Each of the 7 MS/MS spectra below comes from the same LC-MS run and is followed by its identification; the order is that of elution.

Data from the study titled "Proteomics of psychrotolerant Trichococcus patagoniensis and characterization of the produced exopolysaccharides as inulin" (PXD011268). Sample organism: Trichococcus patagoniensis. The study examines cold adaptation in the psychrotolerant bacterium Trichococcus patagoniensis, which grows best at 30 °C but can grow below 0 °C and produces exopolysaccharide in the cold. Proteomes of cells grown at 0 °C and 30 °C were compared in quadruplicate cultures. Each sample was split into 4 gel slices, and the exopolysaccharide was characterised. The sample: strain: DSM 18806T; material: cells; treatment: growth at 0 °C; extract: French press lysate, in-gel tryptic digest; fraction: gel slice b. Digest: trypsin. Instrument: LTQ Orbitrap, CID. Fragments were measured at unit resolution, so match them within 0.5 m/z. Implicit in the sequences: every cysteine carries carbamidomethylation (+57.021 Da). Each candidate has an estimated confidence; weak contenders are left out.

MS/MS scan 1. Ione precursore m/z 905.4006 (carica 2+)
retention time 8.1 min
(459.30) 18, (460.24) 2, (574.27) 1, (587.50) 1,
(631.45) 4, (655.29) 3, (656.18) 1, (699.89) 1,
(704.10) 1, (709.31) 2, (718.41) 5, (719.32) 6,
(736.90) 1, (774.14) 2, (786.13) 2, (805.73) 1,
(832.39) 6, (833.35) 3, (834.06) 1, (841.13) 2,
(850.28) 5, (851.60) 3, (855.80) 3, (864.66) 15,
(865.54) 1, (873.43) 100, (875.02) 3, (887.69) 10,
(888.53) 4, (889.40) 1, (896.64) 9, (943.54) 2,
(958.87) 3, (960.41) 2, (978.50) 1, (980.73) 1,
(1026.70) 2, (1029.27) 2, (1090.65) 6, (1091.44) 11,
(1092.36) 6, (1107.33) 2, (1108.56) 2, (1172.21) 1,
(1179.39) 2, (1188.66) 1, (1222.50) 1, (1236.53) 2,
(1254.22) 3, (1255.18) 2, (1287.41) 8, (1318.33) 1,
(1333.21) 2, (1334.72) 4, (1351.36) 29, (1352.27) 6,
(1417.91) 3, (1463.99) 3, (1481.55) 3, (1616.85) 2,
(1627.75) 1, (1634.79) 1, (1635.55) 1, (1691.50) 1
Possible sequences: {"KAEM[Oxidation]QDMQNSGN[Deamidated]GQVR": "90%", "KAEMQDM[Oxidation]QNSGN[Deamidated]GQVR": "5%"}
Positional isomers that this scan does not fully resolve.
PTMs: oxidation on M4 and deamidation on N12 | Monoisotopic mass: 1808.7781 Da | Share of listed intensity explained: 32%
Interpreted peaks for the leading candidate: 459.30: y4; 460.24: y4 M+1; 631.45: y6; 718.41: y7; 719.32: b6; 850.28: b7; 896.64: precursor-H2O++; 943.54: y9-NH3; 1091.44: y10; 1179.39: b10; 1334.72: y12; 1351.36: b12; 1352.27: b12 M+1; 1481.55: y13

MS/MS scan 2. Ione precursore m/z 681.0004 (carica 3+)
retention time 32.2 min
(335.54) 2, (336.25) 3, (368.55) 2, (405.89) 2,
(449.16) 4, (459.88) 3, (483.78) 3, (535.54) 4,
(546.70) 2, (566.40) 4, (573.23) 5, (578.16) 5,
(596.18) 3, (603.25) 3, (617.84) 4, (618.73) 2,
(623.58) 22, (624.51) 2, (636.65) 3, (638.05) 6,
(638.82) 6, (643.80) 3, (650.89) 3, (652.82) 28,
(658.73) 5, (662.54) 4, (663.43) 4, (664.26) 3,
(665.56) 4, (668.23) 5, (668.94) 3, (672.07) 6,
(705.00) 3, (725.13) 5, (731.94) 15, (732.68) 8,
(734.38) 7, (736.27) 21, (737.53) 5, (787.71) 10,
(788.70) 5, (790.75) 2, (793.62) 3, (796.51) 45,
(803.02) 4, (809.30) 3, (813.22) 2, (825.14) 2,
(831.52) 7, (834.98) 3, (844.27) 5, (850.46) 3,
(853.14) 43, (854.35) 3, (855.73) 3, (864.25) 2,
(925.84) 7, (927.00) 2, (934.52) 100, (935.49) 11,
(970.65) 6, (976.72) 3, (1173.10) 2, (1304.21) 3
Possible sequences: {"TAYIEFNHDNVYLQNAK via the M+1 peak": "90%"}
PTMs: none | Monoisotopic mass: 2038.9749 Da | Share of listed intensity explained: 62%
Interpreted peaks: 336.25: b3; 449.16: b4; 573.23: y5; 578.16: b5; 603.25: b10++; 623.58: y15+++; 652.82: b11++; 731.94: y12++; 734.38: b12++; 736.27: y6; 787.71: y13-H2O++ or y13-NH3++; 790.75: b13++; 796.51: y13++; 853.14: y14++; 934.52: y15++

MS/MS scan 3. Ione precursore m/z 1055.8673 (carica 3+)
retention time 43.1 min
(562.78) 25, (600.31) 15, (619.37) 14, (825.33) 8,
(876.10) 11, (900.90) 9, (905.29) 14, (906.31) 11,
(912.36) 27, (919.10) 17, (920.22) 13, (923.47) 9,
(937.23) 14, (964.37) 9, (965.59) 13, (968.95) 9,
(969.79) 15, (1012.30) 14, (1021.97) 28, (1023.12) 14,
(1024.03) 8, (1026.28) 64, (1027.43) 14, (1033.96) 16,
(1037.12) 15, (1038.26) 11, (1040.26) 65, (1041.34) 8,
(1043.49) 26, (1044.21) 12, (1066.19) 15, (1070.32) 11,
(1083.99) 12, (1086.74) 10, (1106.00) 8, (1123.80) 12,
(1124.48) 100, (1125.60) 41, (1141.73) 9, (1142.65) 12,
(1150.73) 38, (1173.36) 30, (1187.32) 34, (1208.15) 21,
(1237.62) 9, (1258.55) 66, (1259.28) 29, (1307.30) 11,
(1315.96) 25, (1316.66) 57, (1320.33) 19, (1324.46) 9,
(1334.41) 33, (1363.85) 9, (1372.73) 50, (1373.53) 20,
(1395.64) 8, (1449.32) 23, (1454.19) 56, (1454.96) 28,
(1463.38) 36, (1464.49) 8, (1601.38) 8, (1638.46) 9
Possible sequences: {"EKYLDTDQELEEYLASIPDSPKPSIQR via the M+1 peak": "90%"}
PTMs: none | Monoisotopic mass: 3163.5561 Da | Share of listed intensity explained: 37%
Interpreted peaks: 562.78: y10++; 600.31: y5; 619.37: y11++; 825.33: y7; 900.90: y16++; 965.59: y17++; 1021.97: y18++; 1086.74: y19++; 1124.48: y10; 1125.60: y10 M+1; 1150.73: y20++; 1208.15: y21++; 1237.62: y11; 1258.55: y22++; 1363.85: y24-H2O++; 1372.73: y24++; 1395.64: y13; 1454.19: y25++

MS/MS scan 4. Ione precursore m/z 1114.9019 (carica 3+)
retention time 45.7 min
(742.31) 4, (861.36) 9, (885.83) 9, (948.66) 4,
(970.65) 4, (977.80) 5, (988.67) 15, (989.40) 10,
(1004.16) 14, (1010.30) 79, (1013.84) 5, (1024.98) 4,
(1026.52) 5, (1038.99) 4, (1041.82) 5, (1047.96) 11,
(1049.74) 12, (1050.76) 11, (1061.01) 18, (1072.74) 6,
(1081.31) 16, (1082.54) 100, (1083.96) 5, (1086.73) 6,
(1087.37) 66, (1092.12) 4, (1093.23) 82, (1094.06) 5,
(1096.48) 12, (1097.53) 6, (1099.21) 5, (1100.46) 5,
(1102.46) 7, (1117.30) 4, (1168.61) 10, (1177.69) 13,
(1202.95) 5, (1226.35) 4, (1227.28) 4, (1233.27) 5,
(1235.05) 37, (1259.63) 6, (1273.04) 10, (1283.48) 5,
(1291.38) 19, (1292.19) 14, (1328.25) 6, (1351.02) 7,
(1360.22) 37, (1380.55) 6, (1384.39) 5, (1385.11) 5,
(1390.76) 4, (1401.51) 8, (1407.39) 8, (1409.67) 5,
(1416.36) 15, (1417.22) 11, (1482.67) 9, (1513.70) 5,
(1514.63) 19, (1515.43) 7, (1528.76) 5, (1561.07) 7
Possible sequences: {"EALPVLHIDEPTLQM[Oxidation]TFLTNNSPFAGREGK via the M+1 peak": "90%"}
PTMs: oxidation on M15 | Monoisotopic mass: 3340.6762 Da | Share of listed intensity explained: 28%
Interpreted peaks: 861.36: y8; 988.67: b9; 1010.30: y27+++; 1047.96: y28+++; 1168.61: y21-H2O++; 1177.69: y21++; 1235.05: y22++; 1259.63: y12-H2O; 1360.22: y24++; 1390.76: y13; 1514.63: y27++

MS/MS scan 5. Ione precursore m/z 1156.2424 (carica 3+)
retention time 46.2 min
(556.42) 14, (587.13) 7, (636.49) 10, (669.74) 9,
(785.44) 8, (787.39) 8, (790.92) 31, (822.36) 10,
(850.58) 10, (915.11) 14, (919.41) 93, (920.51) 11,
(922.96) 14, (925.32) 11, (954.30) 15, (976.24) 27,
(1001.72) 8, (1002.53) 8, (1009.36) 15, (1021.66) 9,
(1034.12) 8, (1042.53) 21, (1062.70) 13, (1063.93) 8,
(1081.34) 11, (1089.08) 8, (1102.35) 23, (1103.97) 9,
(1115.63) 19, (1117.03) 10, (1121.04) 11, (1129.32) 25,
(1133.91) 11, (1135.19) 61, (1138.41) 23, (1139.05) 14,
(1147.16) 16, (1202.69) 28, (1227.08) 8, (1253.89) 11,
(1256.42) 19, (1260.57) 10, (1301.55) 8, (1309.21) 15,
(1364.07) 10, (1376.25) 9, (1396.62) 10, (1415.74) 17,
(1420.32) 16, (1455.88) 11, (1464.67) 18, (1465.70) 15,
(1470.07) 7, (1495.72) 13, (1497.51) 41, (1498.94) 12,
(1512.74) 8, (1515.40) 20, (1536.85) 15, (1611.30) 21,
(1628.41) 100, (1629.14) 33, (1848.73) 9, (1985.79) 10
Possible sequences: {"VFDGM[Oxidation]GNPIDGGPEIIPEMNLDVNGQAINPVAR via the M+1 peak": "90%"}
PTMs: oxidation on M5 | Monoisotopic mass: 3464.6704 Da | Share of listed intensity explained: 39%
Interpreted peaks: 919.41: y17++; 925.32: y9; 976.24: y18++; 1102.35: b11-NH3; 1138.41: y11; 1202.69: y23++; 1256.42: b13-NH3; 1260.57: y24++; 1364.07: b26++; 1455.88: b28++; 1497.51: b15-H2O; 1512.74: b29++; 1515.40: b15; 1628.41: b16; 1985.79: b19

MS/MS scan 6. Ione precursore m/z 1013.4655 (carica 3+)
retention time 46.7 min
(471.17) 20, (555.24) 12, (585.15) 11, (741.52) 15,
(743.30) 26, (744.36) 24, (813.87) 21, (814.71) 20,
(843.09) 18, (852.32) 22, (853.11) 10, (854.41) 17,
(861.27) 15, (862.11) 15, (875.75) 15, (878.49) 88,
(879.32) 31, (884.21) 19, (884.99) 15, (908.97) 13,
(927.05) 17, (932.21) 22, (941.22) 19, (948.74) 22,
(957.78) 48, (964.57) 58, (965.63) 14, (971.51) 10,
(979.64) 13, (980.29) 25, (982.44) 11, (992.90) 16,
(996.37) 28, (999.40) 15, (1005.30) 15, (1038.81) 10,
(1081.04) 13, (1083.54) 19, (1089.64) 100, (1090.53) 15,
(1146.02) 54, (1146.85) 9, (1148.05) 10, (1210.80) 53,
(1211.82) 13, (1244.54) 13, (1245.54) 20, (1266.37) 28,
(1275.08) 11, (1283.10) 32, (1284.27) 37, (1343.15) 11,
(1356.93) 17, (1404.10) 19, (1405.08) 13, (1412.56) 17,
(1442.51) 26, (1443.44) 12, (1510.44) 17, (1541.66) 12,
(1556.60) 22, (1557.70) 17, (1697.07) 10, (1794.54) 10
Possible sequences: {"TPEYQELYSGDPQ[Deamidated]WVTESIAGMAHDGR": "85%"}
PTMs: deamidation on Q13 | Monoisotopic mass: 3037.3400 Da | Share of listed intensity explained: 40%
Interpreted peaks: 555.24: y5; 743.30: y7; 861.27: b7; 878.49: y16++; 948.74: b16++; 964.57: y18++; 996.37: y10-H2O or a8; 1089.64: y20++; 1146.02: y21++; 1210.80: y22++; 1244.54: y12; 1266.37: b11-NH3; 1283.10: b11; 1404.10: b25++; 1794.54: b15

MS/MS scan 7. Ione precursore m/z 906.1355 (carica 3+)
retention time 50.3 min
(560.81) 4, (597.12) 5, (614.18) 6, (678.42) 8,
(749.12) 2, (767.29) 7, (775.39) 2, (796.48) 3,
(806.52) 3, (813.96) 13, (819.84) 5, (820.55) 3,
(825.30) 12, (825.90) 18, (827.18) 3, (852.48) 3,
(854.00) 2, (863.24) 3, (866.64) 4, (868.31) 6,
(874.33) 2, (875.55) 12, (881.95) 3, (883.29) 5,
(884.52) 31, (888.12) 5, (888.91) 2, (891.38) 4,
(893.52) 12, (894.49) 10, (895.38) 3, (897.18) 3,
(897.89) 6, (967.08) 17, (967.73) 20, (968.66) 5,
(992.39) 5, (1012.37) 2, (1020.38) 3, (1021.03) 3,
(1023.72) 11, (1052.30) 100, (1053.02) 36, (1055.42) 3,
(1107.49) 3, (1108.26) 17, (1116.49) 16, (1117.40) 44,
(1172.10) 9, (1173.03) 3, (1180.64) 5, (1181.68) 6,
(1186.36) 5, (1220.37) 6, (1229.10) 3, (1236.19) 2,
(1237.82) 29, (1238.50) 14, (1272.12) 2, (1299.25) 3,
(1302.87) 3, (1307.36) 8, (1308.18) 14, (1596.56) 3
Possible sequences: {"IENQEGLDNIDEILKVSQGLM[Dioxidation]VAR": "85%"}
PTMs: dioxidation on M21 | Monoisotopic mass: 2715.3749 Da | Share of listed intensity explained: 41%
Interpreted peaks: 614.18: b5; 678.42: y6; 806.52: y7; 825.90: y22+++; 852.48: y15++; 875.55: y8-H2O; 893.52: y8; 967.08: y17++; 1023.72: y18++; 1052.30: y19++; 1116.49: y20++; 1172.10: y21-NH3++ or y21-H2O++; 1180.64: y21++; 1236.19: b22++; 1237.82: y22++